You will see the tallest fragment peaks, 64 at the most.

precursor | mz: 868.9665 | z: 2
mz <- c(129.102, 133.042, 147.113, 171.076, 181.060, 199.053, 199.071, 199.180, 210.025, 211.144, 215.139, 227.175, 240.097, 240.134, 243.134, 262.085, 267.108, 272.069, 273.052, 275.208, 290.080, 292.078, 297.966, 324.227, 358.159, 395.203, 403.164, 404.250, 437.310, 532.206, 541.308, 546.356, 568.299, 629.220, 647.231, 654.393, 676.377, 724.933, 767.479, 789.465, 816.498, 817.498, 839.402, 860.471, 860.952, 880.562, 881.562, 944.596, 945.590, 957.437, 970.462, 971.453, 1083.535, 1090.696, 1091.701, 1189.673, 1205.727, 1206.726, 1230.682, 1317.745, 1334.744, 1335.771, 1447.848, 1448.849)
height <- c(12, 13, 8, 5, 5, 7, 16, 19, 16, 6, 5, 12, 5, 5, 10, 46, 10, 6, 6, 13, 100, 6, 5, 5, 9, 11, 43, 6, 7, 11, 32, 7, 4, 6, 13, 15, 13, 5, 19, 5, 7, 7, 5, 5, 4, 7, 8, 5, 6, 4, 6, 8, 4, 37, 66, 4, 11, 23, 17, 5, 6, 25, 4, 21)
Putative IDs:
1) C(cam)ELEDPLILIHEKK [confident]
Calculated mass: 1735.9179 Da | Bonds covered: 11 of 13 | Neutral mass: 1735.918 Da | Order taken from the database: C1-E2, P6-L7
Fragment ions:
- y1-H2O, 129.10
- a1, 133.04
- y1, 147.11
- internal LI-CO, 199.18
- internal PL, 211.14
- internal EL-CO, 215.14
- internal LI, 227.18
- internal EL, 243.13
- a2, 262.09
- internal HE, 267.11
- b2-H2O, 272.07
- y2, 275.21
- b2, 290.08
- internal PLI, 324.23
- internal LED, 358.16
- internal HEK, 395.20
- b3, 403.16
- y3, 404.25
- internal PLIL, 437.31
- b4, 532.21
- y4, 541.31
- b5-H2O, 629.22
- b5, 647.23
- y5, 654.39
- y6, 767.48
- y7, 880.56
- b8, 970.46
- b9, 1083.54
- y9, 1090.70
- y10, 1205.73
- y11-NH3, 1317.75
- y12, 1447.85

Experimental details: The sample was prepared from Brassica oleracea var. botrytis. Instrument used: Q Exactive.